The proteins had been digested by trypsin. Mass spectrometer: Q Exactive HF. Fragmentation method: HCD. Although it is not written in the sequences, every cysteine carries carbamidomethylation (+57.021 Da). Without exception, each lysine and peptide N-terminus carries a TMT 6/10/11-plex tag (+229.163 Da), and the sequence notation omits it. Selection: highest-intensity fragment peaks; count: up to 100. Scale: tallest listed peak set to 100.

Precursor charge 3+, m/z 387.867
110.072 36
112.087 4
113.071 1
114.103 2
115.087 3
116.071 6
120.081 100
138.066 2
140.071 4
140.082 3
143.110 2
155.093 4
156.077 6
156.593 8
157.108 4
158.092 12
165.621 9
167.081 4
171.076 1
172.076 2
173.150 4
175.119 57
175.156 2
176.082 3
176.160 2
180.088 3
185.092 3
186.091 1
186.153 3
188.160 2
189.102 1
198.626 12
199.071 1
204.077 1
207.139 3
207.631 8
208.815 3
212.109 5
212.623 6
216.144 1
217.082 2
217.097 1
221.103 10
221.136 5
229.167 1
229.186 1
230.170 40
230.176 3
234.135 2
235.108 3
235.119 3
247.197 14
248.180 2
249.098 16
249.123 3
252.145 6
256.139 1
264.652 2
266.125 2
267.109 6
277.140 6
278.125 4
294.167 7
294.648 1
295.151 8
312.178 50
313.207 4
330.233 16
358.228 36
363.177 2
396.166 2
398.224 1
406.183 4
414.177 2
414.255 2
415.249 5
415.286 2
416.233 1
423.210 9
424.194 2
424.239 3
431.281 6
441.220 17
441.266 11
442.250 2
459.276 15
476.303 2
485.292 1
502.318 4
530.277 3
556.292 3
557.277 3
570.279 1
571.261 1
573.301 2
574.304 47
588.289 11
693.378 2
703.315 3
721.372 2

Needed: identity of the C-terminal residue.
That is arginine (R).

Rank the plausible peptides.
QTDFEHR
Estimated confidence: high, 99%

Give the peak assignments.
- 120.08: imm F
- 175.12: y1
- 312.18: y2
- 574.30: b3
- 230.17: whole tag
- 358.23: b1
- 110.07: imm H
- 441.22: y3
- 330.23: a1
- 249.10: EH-H2O internal
- 459.28: b2
- 158.09: y1-NH3
- 441.27: b2-H2O
- 588.29: y4
- 423.21: y3-H2O
- 156.59: y2++
- 295.15: y2-NH3
- 294.17: y2-H2O
- 431.28: a2
- 267.11: EH internal
- 212.11: y3-H2O++
- 157.11: y1-H2O
- 112.09: imm R-NH3
- 556.29: b3-H2O
- 557.28: b3-NH3
- 235.11: y5+++
- 703.32: y5
- 424.19: y3-NH3
- 414.18: FEH internal
- 442.25: b2-NH3
- 721.37: b4
- 396.17: FEH-H2O internal
- 693.38: a4
- 217.08: TD internal
- 294.65: y4++
- 199.07: TD-H2O internal
- 571.26: y4-NH3
- 570.28: y4-H2O